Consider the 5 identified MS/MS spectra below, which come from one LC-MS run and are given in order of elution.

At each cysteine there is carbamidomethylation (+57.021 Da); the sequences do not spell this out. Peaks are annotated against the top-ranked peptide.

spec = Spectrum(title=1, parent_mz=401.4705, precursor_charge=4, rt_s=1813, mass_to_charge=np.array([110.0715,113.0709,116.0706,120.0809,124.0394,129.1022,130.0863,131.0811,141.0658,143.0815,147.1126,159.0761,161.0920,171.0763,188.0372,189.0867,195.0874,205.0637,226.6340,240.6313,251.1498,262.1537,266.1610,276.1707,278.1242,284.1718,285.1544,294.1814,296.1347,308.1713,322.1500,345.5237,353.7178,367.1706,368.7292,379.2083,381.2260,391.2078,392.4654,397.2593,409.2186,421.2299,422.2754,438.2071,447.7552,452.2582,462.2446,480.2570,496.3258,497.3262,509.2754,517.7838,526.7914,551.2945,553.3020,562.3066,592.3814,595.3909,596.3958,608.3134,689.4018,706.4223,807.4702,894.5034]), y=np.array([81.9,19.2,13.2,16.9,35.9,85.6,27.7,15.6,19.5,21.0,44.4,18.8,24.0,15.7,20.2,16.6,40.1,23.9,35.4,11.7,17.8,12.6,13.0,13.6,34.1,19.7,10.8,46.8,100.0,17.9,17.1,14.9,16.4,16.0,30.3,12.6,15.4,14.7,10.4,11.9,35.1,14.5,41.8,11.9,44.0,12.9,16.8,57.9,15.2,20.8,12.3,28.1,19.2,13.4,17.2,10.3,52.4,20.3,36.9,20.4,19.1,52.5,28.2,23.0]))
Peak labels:
- y(1), 147.1126
- y(2), 294.1814
- y(3), 422.2754
- y(5), 592.3814
- y(6), 706.4223
- y(6)²⁺, 353.7178
- y(7), 807.4702
- y(8), 894.5034
- y(8)²⁺, 447.7552
- y(10)²⁺, 526.7914
- y(11)²⁺, 562.3066
- b(2), 159.0761
- b(3), 296.1347
- b(4), 409.2186
- b(5), 480.2570
- b(5)²⁺, 240.6313
- b(6), 551.2945
- b(7), 608.3134
- y(1)-H2O, 129.1022
- y(1)-NH3, 130.0863
- y(2)-H2O, 276.1707
- y(6)-NH3, 689.4018
- y(10)-H2O²⁺, 517.7838
- y(11)-H2O²⁺, 553.3020
- b(2)-H2O, 141.0658
- b(3)-H2O, 278.1242
- b(4)-H2O, 391.2078
- b(5)-H2O, 462.2446
- a(2), 131.0811
- a(4), 381.2260
- a(5), 452.2582
- int(AA), 143.0815
- int(TS-CO), 161.0920
- int(TS-H2O), 171.0763
- int(TS), 189.0867
- int(GH), 195.0874
- int(HI), 251.1498
- int(NGI), 285.1544
- int(GHI), 308.1713
- int(GHIA), 379.2083
- immonium H, 110.0715
- immonium F, 120.0809
Proposed sequence: TGHIAAGTSTNGIKFK
ID confidence: 0.99
Modifications: none | Calculated mass: 1601.8526 Da | Measured neutral mass: 1601.853 Da

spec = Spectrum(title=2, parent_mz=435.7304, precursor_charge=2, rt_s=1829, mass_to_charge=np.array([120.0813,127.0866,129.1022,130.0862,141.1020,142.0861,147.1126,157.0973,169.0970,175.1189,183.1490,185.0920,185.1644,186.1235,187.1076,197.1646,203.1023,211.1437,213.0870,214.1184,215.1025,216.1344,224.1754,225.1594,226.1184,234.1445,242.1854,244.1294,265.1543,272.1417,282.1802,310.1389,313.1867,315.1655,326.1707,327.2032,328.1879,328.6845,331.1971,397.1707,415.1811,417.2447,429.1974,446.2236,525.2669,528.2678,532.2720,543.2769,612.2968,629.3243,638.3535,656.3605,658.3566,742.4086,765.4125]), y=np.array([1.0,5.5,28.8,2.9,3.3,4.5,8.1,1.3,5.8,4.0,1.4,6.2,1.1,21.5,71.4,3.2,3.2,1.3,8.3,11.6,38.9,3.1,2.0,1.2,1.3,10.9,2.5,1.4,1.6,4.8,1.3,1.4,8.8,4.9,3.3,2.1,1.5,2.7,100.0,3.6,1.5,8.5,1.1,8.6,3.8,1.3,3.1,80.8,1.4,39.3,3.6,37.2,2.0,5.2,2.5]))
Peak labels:
- y(1), 147.1126
- y(2), 234.1445
- y(3), 331.1971
- y(4), 446.2236
- y(5), 543.2769
- y(5)²⁺, 272.1417
- y(6), 656.3605
- y(6)²⁺, 328.6845
- b(2), 215.1025
- b(3), 328.1879
- y(1)-H2O, 129.1022
- y(1)-NH3, 130.0862
- y(2)-H2O, 216.1344
- y(3)-H2O, 313.1867
- y(4)-NH3, 429.1974
- y(5)-H2O, 525.2669
- y(6)-H2O, 638.3535
- a(2), 187.1076
- int(PS-CO), 157.0973
- int(IP-CO), 183.1490
- int(PS), 185.0920
- int(IP), 211.1437
- int(PD), 213.0870
- int(PDP), 310.1389
- int(IPD), 326.1707
- int(PDPS), 397.1707
Proposed sequence: N[Deamidated]VIPDPSK
ID confidence: 0.99
Modifications: deamidation on N1 | Calculated mass: 869.4494 Da | Measured neutral mass: 869.446 Da

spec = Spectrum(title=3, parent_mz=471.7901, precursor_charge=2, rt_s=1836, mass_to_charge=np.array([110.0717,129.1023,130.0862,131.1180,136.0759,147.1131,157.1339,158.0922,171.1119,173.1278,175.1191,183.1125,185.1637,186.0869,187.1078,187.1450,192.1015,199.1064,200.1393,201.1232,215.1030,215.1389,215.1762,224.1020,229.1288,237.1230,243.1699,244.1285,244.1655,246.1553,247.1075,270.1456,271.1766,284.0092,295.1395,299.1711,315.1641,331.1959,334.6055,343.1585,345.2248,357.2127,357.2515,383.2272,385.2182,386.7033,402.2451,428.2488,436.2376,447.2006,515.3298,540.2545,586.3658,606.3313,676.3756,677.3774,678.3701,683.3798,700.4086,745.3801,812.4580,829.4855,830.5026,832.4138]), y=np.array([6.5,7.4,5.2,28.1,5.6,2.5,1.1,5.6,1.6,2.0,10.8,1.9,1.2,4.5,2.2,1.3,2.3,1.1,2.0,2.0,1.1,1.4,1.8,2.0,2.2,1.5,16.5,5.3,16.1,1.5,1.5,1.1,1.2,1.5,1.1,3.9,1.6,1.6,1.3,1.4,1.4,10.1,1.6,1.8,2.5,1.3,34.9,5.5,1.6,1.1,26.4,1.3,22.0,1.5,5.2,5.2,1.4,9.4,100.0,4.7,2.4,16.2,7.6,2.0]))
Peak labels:
- y(1), 175.1191
- y(2), 246.1553
- y(3), 345.2248
- y(4), 402.2451
- y(5), 515.3298
- y(6), 586.3658
- y(8), 829.4855
- b(3), 357.2127
- b(4), 428.2488
- y(1)-NH3, 158.0922
- y(2)-NH3, 229.1288
- y(4)-NH3, 385.2182
- y(8)-NH3, 812.4580
- int(KN[Deamidated]A), 315.1641
Proposed sequence: IKN[Deamidated]AIGVAR
ID confidence: 0.99
Modifications: deamidation on N3 | Calculated mass: 941.5658 Da | Measured neutral mass: 941.566 Da

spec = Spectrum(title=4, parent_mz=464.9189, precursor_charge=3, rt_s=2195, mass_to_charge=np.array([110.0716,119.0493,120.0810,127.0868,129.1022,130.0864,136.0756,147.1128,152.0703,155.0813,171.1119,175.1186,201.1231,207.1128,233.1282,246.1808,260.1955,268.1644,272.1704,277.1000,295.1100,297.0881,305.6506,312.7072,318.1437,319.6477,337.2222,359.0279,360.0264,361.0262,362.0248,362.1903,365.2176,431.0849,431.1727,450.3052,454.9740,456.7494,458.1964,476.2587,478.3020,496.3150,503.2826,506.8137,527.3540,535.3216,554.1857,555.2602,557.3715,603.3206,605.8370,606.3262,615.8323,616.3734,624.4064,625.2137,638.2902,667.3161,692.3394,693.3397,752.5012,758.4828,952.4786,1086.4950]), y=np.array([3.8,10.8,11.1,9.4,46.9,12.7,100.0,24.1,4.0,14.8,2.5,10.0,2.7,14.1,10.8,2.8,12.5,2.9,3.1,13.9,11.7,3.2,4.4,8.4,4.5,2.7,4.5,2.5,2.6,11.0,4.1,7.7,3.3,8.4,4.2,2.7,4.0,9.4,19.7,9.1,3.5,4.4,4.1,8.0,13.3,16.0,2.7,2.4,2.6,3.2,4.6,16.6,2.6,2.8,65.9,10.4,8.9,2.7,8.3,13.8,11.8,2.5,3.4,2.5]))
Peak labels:
- y(1), 147.1128
- y(2), 260.1955
- y(5), 527.3540
- y(6), 624.4064
- y(6)²⁺, 312.7072
- y(7), 752.5012
- y(9)²⁺, 506.8137
- y(10)²⁺, 535.3216
- y(1)-H2O, 129.1022
- y(1)-NH3, 130.0864
- int(GP-CO), 127.0868
- int(GP), 155.0813
- int(GI), 171.1119
- int(PGI), 268.1644
- int(GPY), 318.1437
- int(PPGI), 365.2176
- int(PPGIL), 478.3020
- immonium Y, 136.0756
Proposed sequence: YCGPYKPPGILK
ID confidence: 0.90
Modifications: only the fixed ones | Calculated mass: 1391.7271 Da | Measured neutral mass: 1391.735 Da

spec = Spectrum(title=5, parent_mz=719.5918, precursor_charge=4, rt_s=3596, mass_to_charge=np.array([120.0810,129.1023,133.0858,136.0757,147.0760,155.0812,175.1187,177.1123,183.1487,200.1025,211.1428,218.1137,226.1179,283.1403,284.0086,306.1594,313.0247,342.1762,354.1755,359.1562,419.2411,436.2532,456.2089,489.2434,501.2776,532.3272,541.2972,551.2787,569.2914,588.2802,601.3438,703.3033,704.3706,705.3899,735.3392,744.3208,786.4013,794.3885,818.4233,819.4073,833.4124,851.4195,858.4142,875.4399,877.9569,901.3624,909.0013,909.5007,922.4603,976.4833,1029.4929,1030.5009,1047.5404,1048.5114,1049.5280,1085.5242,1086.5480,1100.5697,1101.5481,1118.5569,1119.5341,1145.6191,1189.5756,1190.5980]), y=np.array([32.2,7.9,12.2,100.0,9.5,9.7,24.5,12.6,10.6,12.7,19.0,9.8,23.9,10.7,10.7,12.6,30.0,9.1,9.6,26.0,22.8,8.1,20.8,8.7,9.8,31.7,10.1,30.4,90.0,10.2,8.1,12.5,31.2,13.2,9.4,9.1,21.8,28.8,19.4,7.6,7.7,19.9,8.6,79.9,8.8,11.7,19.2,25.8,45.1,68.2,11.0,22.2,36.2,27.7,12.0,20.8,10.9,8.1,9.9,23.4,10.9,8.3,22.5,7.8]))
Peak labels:
- y(1), 175.1187
- y(2), 306.1594
- y(3), 419.2411
- y(4), 532.3272
- y(6), 704.3706
- y(7), 818.4233
- y(8), 875.4399
- y(9), 976.4833
- y(11), 1118.5569
- b(4), 359.1562
- b(5), 456.2089
- b(6), 569.2914
- b(10), 851.4195
- b(11), 922.4603
- b(12), 1085.5242
- y(8)-NH3, 858.4142
- y(10)-NH3, 1030.5009
- y(11)-NH3, 1101.5481
- b(6)-H2O, 551.2787
- b(10)-H2O, 833.4124
- a(2), 129.1023
- a(6), 541.2972
- int(PG), 155.0812
- int(PI-CO), 183.1487
- int(AGA), 200.1025
- int(PI), 211.1428
- int(PGA), 226.1179
- int(PGAG), 283.1403
- int(PGAGA), 354.1755
- int(PIPGA), 436.2532
- immonium Y, 136.0757
Proposed sequence: VGDSPIPGAGAYADDTAGAAAATGNGDILMR
ID confidence: 0.99
Modifications: none | Calculated mass: 2874.3454 Da | Measured neutral mass: 2874.338 Da

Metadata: The sample comes from Homo sapiens. For digestion, trypsin was used. Fragmentation = HCD.